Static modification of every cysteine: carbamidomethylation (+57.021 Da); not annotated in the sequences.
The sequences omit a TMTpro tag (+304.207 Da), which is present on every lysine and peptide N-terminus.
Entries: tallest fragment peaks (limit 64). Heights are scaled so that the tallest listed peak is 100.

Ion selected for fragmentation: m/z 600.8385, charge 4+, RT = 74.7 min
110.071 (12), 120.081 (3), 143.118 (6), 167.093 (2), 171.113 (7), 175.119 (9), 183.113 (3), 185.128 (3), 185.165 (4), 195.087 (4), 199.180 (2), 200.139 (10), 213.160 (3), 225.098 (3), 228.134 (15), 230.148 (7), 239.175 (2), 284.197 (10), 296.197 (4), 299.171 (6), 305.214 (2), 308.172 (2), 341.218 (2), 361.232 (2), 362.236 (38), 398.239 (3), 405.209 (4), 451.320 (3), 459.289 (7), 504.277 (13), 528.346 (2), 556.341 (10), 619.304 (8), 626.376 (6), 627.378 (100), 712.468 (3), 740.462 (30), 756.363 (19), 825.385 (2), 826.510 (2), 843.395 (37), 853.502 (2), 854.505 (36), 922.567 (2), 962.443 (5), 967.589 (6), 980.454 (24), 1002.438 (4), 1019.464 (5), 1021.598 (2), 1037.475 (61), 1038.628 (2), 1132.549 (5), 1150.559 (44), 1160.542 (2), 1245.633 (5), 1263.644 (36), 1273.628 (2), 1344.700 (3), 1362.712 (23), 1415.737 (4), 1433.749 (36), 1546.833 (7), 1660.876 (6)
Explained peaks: 627.378 b4+, 1037.475 y9+, 1150.559 y10+, 362.236 b1+, 843.395 y7+, 1263.644 y11+, 1433.749 y13+, 854.505 b6+, 740.462 b5+, 980.454 y8+, 1362.712 y12+, 756.363 y6+, 228.134 internal LN, 504.277 y4+, 110.071 Imm-H, 556.341 b3+, 284.197 internal IAV, 200.139 internal LN-CO, 175.119 y1+, 619.304 y5+, 459.289 b2+, 1546.833 y14+, 171.113 internal AV, 299.171 internal ALN, 1660.876 y15+, 967.589 b7+, 143.118 internal AV-CO, 962.443 y8-H2O+, 1019.464 y9-H2O+, 1245.633 y11-H2O+, 1132.549 y10-H2O+, 195.087 internal GH, 1415.737 y13-H2O+, 405.209 y3+, 185.165 internal VL-CO, 185.128 internal AL, 1344.700 y12-H2O+, 213.160 internal VL, 398.239 internal NIAV, 712.468 a5+, 225.098 internal HS, 167.093 internal GH-CO, 826.510 a6+, 825.385 y7-H2O+, 305.214 whole tag, 1038.628 b8+, 1021.598 b8-NH3+, 341.218 internal LNI, 528.346 a3+, 308.172 internal LGH
Possible sequences:
* GPPALNIAVLLGHSHDVTER - 0.99
Mods: only the fixed ones; Theoretical neutral mass: 2399.3246 Da; Bond coverage: 18 of 19; Observed mass: 2399.325 Da

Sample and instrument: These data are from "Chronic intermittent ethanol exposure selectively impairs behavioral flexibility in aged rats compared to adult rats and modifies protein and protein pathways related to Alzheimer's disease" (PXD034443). Sample species: Rattus norvegicus. Proteins were cut into peptides with trypsin. Mass spectrometer: Q Exactive HF.